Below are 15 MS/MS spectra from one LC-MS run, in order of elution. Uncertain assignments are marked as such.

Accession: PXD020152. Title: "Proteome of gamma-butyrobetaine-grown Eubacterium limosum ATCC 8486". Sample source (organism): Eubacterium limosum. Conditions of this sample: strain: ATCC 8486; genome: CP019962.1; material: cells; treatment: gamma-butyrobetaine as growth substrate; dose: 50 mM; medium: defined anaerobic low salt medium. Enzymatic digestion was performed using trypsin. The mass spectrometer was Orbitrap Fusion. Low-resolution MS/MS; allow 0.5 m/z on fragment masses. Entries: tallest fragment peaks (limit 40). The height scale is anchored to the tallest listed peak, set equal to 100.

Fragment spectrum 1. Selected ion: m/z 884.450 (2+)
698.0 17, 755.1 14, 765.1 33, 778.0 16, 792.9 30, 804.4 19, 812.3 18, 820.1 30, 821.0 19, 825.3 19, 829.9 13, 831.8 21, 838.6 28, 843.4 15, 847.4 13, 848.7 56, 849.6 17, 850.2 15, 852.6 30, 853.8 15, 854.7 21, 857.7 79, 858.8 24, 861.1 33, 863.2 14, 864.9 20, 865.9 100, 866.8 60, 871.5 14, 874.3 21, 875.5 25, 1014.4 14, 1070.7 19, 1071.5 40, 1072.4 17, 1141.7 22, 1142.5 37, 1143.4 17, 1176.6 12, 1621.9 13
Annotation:
  812.3 y7
  1014.4 y9 +N[+0.9840]S
  1071.5 y10 +G
  1142.5 y11 +A
  1176.6 b12
  1621.9 b16
  875.5 prec-H2O^2+
  1072.4 y10 13C
  1143.4 y11 13C
Peptide: LVGDLQAGN[+0.9840]SYGFAVQK, probability 0.60
Measured neutral mass: 1766.885 Da

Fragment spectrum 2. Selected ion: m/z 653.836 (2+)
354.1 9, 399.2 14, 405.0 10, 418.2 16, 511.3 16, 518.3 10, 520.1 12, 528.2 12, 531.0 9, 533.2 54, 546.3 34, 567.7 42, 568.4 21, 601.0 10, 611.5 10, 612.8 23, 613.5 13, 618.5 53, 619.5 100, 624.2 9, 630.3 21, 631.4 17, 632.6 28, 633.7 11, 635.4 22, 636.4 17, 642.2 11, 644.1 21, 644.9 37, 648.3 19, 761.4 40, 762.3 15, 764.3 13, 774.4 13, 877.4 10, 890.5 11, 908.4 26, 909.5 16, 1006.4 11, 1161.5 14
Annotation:
  418.2 y3 +RDK
  533.2 y4 +D
  648.3 y5 +N[+0.9840]
  761.4 y6 +I
  908.4 y7 +F
  511.3 y8^2+ +L
  567.7 y9^2+ +I
  399.2 b4
  546.3 b5 +F
  774.4 b7 +IN[+0.9840]
  528.2 b5-H2O
  644.9 prec-H2O^2+
  762.3 y6 13C
  909.5 y7 13C
Peptide: GDILFIN[+0.9840]DRDK, probability 0.99
Molecular formula: C57H91N15O20
Intensity explained: 42%
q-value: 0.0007
Measured neutral mass: 1305.657 Da

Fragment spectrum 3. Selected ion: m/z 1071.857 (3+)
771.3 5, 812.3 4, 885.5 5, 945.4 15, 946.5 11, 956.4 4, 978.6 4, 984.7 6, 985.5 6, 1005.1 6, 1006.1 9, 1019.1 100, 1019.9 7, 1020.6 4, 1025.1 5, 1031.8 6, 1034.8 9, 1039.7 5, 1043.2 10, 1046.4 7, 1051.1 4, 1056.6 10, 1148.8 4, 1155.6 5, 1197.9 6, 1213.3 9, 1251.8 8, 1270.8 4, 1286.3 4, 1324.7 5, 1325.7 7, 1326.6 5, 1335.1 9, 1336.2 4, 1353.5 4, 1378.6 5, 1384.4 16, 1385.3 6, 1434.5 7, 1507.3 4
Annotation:
  1378.6 y12
  1034.8 y18^2+
  1335.1 y23^2+
  1384.4 y24^2+ +V
  1507.3 y26^2+ +FV
  885.5 b8-H2O
Peptide: TPFVVEDDKIVSNPEYGATMINTEKEER selected as M+2, probability 0.70; else TPFVVEDDKIVSN[+0.9840]PEYGATMINTEKEER selected as M+1, probability 0.15
The extra dalton could be deamidation or an isotope peak.
Measured neutral mass: 3212.549 Da (M+2 peak)

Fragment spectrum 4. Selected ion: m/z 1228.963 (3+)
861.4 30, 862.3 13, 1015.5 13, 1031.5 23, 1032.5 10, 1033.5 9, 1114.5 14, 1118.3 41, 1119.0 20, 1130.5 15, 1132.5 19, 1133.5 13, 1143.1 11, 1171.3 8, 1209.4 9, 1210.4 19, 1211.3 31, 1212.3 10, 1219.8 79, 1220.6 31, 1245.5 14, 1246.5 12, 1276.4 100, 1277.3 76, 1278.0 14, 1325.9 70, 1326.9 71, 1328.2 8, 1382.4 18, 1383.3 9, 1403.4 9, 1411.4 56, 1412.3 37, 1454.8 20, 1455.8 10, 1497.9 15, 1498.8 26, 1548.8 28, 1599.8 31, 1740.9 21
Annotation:
  861.4 y9
  1031.5 y11 +AV
  1130.5 y12 +V
  1740.9 y18
  1143.1 y23^2+
  1171.3 y24^2+ +G
  1219.8 y25^2+ +P
  1276.4 y26^2+ +L
  1325.9 y27^2+ +V
  1382.4 y28^2+ +I
  1497.9 y31^2+ +SSG
  1548.8 y32^2+ +T
  1132.5 b11
  1245.5 b12 +L
  1326.9 b26^2+
  1498.8 y16-NH3
  1015.5 b10-H2O
  1114.5 b11-H2O
  862.3 y9 13C
  1032.5 y11 13C
  1133.5 b11 13C
  1246.5 b12 13C
Peptide: EEEVTTSSGIVLPGSAQEKPQQGTVVAVGSGEIVDGK selected as M+2, probability 0.85
Molecular formula: C156H260N42O60
Intensity explained: 59%
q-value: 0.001
Measured neutral mass: 3683.867 Da (M+2 peak)

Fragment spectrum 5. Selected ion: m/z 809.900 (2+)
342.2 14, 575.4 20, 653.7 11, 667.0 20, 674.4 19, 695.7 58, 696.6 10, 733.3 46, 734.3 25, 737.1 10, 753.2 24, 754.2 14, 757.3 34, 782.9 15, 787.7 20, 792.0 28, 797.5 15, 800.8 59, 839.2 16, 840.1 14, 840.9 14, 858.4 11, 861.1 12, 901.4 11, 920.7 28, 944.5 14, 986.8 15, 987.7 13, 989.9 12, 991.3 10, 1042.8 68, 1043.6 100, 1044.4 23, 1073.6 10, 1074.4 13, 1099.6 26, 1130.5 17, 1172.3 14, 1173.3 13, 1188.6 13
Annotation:
  575.4 y5
  674.4 y6 +V
  787.7 y7 +I
  858.4 y8 +A
  986.8 y9 +Q
  1073.6 y10 +S
  1188.6 y11 +D
  753.2 y15^2+
  800.8 prec-H2O^2+
Peptide: NAGSTDSQAIVDALQ[+0.9840]K, probability 0.90
Molecular formula: C66H111N19O28
Intensity explained: 21%
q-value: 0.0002
Measured neutral mass: 1617.785 Da

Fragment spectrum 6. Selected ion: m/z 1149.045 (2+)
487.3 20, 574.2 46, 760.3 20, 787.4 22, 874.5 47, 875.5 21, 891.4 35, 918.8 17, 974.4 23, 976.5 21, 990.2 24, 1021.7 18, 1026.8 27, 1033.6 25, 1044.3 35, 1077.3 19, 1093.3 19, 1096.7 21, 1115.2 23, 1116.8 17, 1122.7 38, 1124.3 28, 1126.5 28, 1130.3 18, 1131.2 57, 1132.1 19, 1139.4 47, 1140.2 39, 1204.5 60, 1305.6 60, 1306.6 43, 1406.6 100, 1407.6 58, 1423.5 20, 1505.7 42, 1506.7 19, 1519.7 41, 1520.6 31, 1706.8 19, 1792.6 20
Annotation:
  487.3 y5
  574.2 y6 +S
  787.4 y8 +NV
  874.5 y9 +S
  1044.3 y11 +GL
  1204.5 y12 +C[+57.0215]
  1305.6 y13 +T
  1406.6 y14 +T
  1519.7 y15 +L
  918.8 y18^2+ +M[+15.9949]GL
  976.5 y19^2+ +D
  1026.8 y20^2+ +T
  891.4 b8
  1423.5 b13
  760.3 b7-H2O
  974.4 b9-H2O
  1706.8 b16-NH3
  1140.2 prec-H2O^2+
  875.5 y9 13C
  1306.6 y13 13C
  1407.6 y14 13C
  1520.6 y15 13C
Peptide: MITDM[+15.9949]GLLTTC[+57.0215]GLSNVSN[+0.9840]GAPK, probability 0.90
Molecular formula: C94H161N25O35S3
Intensity explained: 63%
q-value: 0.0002
Measured neutral mass: 2296.075 Da

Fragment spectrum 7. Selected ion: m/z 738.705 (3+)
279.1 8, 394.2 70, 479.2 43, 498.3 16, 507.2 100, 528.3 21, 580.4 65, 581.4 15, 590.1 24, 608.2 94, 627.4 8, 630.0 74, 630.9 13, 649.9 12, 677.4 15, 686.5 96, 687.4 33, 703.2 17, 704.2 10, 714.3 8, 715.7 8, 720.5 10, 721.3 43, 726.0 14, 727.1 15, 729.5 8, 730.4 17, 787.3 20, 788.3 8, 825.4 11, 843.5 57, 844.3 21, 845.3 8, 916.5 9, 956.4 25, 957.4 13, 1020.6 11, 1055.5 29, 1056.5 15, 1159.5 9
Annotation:
  498.3 y4
  627.4 y5 +E
  787.3 y6 +C[+57.0215]
  394.2 y6^2+
  916.5 y7 +E
  1159.5 y10 +N[+0.9840]GA
  580.4 y10^2+
  630.0 y11^2+ +V
  686.5 y12^2+ +I
  843.5 b8
  956.4 b9 +I
  1055.5 b10 +V
  649.9 b13^2+ +N[+0.9840]GA
  714.3 b14^2+ +E
  1020.6 b19^2+
  677.4 y12-H2O^2+
  727.1 y13-H2O^2+
  825.4 b8-H2O
  528.3 b5 or b10^2+
  788.3 y6 13C
  844.3 b8 13C
  957.4 b9 13C
  1056.5 b10 13C
Peptide: IDAEVDTVIVN[+0.9840]GAEC[+57.0215]EPLLR, probability 0.85
Molecular formula: C94H156N24O35S
Intensity explained: 57%
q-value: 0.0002
Measured neutral mass: 2213.093 Da

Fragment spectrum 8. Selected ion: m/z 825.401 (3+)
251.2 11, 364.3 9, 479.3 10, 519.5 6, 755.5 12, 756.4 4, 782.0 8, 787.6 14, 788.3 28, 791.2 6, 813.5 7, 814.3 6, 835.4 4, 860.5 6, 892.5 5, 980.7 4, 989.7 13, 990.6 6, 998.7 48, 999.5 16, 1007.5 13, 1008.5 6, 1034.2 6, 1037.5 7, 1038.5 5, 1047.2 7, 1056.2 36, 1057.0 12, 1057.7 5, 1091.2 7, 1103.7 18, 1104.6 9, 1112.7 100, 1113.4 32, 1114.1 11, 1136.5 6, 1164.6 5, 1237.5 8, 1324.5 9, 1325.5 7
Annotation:
  755.5 y6
  892.5 y7 +H
  1007.5 y8 +N[+0.9840]
  1136.5 y9 +E
  1324.5 y11 +ST
  998.7 y17^2+
  1056.2 y18^2+ +D
  1112.7 y19^2+ +I
  251.2 b2 +IH
  364.3 b3 +I
  479.3 b4 +D
  835.4 b7 +PC[+57.0215]V
  1037.5 b9 +MA
  519.5 b9^2+
  860.5 b15^2+
  1034.2 b18^2+ +SFL
  1091.2 b19^2+ +N
  1164.6 b20^2+ +F
  1047.2 y18-H2O^2+
  1103.7 y19-H2O^2+
  989.7 y17-H2O^2+ or y8-H2O
  756.4 y6 13C
  1008.5 y8 13C
  1038.5 b9 13C
  1325.5 y11 13C
Peptide: IHIDPC[+57.0215]VMALSTEN[+0.9840]HSFLNFK, probability 0.90
Molecular formula: C110H168N28O33S2
Intensity explained: 68%
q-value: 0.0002
Measured neutral mass: 2473.181 Da

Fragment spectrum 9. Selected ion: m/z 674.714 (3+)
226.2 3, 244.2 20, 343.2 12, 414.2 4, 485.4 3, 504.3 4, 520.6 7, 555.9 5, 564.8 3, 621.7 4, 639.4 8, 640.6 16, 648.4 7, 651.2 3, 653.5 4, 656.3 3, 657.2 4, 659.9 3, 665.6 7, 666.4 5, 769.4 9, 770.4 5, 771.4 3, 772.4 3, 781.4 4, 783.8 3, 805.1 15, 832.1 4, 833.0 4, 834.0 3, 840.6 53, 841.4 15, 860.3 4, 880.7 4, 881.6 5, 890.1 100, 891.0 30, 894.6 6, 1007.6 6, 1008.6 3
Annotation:
  244.2 y2 +PK
  343.2 y3 +V
  414.2 y4 +A
  485.4 y5 +A
  564.8 y11^2+
  781.4 b7
  894.6 b8 +L
  1007.6 b9 +L
  504.3 b9^2+
  769.4 b14^2+
  805.1 b15^2+ +A
  840.6 b16^2+ +A
  890.1 b17^2+ +V
  1008.6 b9 13C
Peptide: LLNQAQLLLDQTN[+0.9840]AAAVPK, probability 0.70; else LLNQAQLLLDQ[+0.9840]TNAAAVPK, probability 0.25
These differ only in where the modification sits.
Measured neutral mass: 2021.120 Da

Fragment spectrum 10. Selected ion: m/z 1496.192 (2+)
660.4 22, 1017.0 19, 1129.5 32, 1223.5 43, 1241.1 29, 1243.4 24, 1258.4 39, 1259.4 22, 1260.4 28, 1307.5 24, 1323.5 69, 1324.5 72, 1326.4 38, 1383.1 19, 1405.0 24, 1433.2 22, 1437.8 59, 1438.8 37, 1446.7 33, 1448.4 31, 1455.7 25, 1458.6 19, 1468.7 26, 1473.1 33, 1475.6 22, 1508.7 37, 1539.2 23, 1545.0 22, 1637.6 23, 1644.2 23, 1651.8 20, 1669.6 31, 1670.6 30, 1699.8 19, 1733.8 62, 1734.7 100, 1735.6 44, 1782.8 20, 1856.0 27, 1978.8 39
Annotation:
  660.4 y5
  1323.5 y11
  1733.8 y15
  1446.7 y25^2+
  1129.5 b10
  1258.4 b11 +E
  1782.8 b16
  1651.8 b15-NH3
  1259.4 b11 13C
  1324.5 y11 13C
Peptide: VLESNQDLDDEPEAINEDAYAN[+0.9840]WIVK, probability 0.40
Measured neutral mass: 2990.369 Da

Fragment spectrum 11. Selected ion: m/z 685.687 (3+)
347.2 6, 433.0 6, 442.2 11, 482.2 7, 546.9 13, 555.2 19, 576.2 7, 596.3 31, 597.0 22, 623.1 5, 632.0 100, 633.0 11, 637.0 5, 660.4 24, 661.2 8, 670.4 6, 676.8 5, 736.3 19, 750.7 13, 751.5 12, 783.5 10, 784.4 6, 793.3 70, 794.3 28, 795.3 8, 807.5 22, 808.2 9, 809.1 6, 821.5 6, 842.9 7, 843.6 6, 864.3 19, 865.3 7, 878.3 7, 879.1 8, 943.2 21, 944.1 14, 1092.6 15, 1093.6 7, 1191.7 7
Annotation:
  347.2 y3 +AEK
  576.2 y5 +NN[+0.9840]
  736.3 y6 +C[+57.0215]
  793.3 y7 +G
  864.3 y8 +A
  482.2 y9^2+ +V
  637.0 y12^2+ +PLV
  750.7 y14^2+ +DL
  807.5 y15^2+ +I
  842.9 y16^2+ +A
  878.3 y17^2+ +A
  943.2 y18^2+ +E
  442.2 b5
  555.2 b6 +I
  670.4 b7 +D
  783.5 b8 +L
  1092.6 b11 +PLV
  546.9 b11^2+
  1191.7 b12 +V
  596.3 b12^2+
  632.0 b13^2+ +A
  660.4 b14^2+ +G
  623.1 b13-H2O^2+
  784.4 b8 13C
  794.3 y7 13C
  865.3 y8 13C
  1093.6 b11 13C
Peptide: AVEAAIDLPLVVAGC[+57.0215]NN[+0.9840]AEK, probability 0.60; else AVEAAIDLPLVVAGC[+57.0215]N[+0.9840]NAEK, probability 0.40
These differ only in where the modification sits.
Measured neutral mass: 2054.039 Da

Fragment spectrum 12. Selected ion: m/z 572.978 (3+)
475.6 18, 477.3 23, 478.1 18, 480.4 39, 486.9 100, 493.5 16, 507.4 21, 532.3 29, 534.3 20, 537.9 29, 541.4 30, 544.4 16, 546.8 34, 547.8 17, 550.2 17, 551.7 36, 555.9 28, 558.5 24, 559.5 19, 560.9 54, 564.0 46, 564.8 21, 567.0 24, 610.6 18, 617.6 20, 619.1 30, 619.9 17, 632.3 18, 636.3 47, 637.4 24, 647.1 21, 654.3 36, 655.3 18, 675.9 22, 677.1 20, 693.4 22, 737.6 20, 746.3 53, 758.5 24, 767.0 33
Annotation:
  480.4 y4
  636.3 y6 +GV
  475.6 y9^2+ +N[+0.9840]AQ
  617.6 y12^2+ +GLL
  767.0 y15^2+ +GLE
  654.3 b7
  477.3 b10^2+ +LN[+0.9840]A
  532.3 y10^2+ or b11-H2O^2+
  541.4 b6 or b11^2+
  637.4 y6 13C
  655.3 b7 13C
Peptide: ALGLEGLLN[+0.9840]AQGVTTMK, probability 0.70
Measured neutral mass: 1715.912 Da

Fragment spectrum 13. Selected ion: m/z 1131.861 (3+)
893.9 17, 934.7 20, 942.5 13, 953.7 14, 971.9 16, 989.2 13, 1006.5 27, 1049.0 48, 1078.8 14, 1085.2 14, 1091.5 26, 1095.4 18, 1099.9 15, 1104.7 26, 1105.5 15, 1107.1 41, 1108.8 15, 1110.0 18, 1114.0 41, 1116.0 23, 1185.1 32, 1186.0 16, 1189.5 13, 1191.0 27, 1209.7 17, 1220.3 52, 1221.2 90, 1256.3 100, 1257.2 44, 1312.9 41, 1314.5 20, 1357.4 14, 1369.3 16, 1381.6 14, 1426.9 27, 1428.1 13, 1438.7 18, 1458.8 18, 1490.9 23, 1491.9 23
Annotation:
  1104.7 y9
  1049.0 y18^2+
  1221.2 y21^2+ +AC[+57.0215]L
  1256.3 y22^2+ +A
  1312.9 y23^2+ +L
  1426.9 y25^2+ +NL
  953.7 b9
  1209.7 b22^2+
  934.7 b17-H2O^2+ or y16^2+
Peptide: EVLAENLLAAC[+57.0215]LDLEC[+57.0215]ASSN[+0.9840]DQTFTHSDLR, probability 0.70; else EVLAENLLAAC[+57.0215]LDLEC[+57.0215]ASSNDQ[+0.9840]TFTHSDLR, probability 0.10
These differ only in where the modification sits.
Measured neutral mass: 3392.561 Da

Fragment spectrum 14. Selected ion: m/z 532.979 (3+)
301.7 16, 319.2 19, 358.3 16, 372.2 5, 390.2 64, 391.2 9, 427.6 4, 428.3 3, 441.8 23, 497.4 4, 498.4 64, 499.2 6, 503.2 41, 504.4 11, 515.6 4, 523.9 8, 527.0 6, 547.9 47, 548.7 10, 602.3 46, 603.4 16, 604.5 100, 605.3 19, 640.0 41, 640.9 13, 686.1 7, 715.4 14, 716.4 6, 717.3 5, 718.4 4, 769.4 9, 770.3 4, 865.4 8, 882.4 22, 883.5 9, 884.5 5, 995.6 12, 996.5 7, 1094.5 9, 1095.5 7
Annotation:
  319.2 y3 +N[+0.9840]GK
  390.2 y4 +A
  503.2 y5 +L
  602.3 y6 +V
  301.7 y6^2+
  715.4 y7 +I
  358.3 y7^2+
  686.1 y13^2+
  769.4 b7
  882.4 b8 +I
  441.8 b8^2+
  995.6 b9 +I
  498.4 b9^2+
  1094.5 b10 +V
  547.9 b10^2+
  604.5 b11^2+ +L
  640.0 b12^2+ +A
  372.2 y4-H2O
  865.4 b8-NH3
  527.0 prec-H2O^3+
  391.2 y4 13C
  504.4 y5 13C
  603.4 y6 13C
  716.4 y7 13C
  770.3 b7 13C
  883.5 b8 13C
  996.5 b9 13C
  1095.5 b10 13C
Peptide: ILNIADEIIVLAN[+0.9840]GK, probability 0.95
Molecular formula: C72H125N17O23
Intensity explained: 88%
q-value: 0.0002
Measured neutral mass: 1595.915 Da

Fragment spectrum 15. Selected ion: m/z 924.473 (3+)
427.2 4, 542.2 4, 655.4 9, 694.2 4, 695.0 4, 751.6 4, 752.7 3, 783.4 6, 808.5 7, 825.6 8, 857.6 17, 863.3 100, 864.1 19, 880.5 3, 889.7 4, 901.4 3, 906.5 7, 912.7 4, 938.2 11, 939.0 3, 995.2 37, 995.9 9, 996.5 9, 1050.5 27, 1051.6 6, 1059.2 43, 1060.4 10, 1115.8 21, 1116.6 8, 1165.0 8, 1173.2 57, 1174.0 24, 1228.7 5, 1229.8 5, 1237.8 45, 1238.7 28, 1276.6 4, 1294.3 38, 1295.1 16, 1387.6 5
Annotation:
  1387.6 y12
  808.5 y14^2+ +LD
  938.2 y16^2+ +C[+57.0215]V
  995.2 y17^2+ +N
  1059.2 y18^2+ +Q
  1115.8 y19^2+ +I
  1173.2 y20^2+ +D
  1237.8 y21^2+ +E
  825.6 y21^3+
  1294.3 y22^2+ +L
  863.3 y22^3+
  427.2 b4
  542.2 b5 +D
  655.4 b6 +I
  783.4 b7 +Q
  1228.7 y21-H2O^2+
  880.5 b8-NH3
  1050.5 y18-NH3^2+ or y18-H2O^2+
Peptide: AILEDIQNC[+57.0215]VLDGELDEIKDLVQ[+0.9840]K, probability 0.65; else AILEDIQN[+0.9840]C[+57.0215]VLDGELDEIKDLVQK, probability 0.05
These differ only in where the modification sits.
Measured neutral mass: 2770.397 Da